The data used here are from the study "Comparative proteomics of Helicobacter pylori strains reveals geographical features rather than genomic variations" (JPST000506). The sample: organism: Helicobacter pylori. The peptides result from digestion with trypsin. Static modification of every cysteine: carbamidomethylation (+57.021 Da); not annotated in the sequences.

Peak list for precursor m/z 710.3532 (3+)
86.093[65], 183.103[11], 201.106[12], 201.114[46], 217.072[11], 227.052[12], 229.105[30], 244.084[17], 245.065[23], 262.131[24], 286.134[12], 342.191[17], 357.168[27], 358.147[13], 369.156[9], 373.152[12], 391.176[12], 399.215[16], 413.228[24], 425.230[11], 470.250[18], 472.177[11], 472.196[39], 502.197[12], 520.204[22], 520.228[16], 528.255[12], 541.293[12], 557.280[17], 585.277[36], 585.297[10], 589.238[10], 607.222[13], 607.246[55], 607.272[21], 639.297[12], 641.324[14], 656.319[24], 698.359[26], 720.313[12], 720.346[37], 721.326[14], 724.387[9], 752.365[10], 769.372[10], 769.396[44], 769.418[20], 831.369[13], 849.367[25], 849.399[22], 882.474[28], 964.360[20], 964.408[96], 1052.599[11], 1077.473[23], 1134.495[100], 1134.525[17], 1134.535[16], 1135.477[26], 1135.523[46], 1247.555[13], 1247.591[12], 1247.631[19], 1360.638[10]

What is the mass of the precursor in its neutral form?
That works out to 2128.038 Da: (m/z − 1.00728) × 3.

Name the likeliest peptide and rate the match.
1. DLQDIIAILGLDELSEEDK: 0.99

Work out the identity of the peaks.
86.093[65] ?, 183.103[11] ?, 201.106[12] ?, 201.114[46] ?, 217.072[11] ?, 227.052[12] ?, 229.105[30] ?, 244.084[17] ?, 245.065[23] ?, 262.131[24] ?, 286.134[12] ?, 342.191[17] ?, 357.168[27] ?, 358.147[13] ?, 369.156[9] ?, 373.152[12] ?, 391.176[12] y3, 399.215[16] ?, 413.228[24] ?, 425.230[11] ?, 470.250[18] ?, 472.177[11] ?, 472.196[39] b4, 502.197[12] ?, 520.204[22] ?, 520.228[16] y4, 528.255[12] ?, 541.293[12] ?, 557.280[17] ?, 585.277[36] ?, 585.297[10] b5, 589.238[10] y5-H2O, 607.222[13] ?, 607.246[55] y5, 607.272[21] ?, 639.297[12] ?, 641.324[14] ?, 656.319[24] ?, 698.359[26] b6, 720.313[12] ?, 720.346[37] y6, 721.326[14] ?, 724.387[9] ?, 752.365[10] ?, 769.372[10] ?, 769.396[44] ?, 769.418[20] b7, 831.369[13] y7-H2O, 849.367[25] ?, 849.399[22] y7, 882.474[28] ?, 964.360[20] ?, 964.408[96] y8, 1052.599[11] b10, 1077.473[23] ?, 1134.495[100] ?, 1134.525[17] y10, 1134.535[16] ?, 1135.477[26] ?, 1135.523[46] ?, 1247.555[13] ?, 1247.591[12] y11, 1247.631[19] ?, 1360.638[10] ?

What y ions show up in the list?
y3, y4, y5, y6, y7, y8, y10 and y11.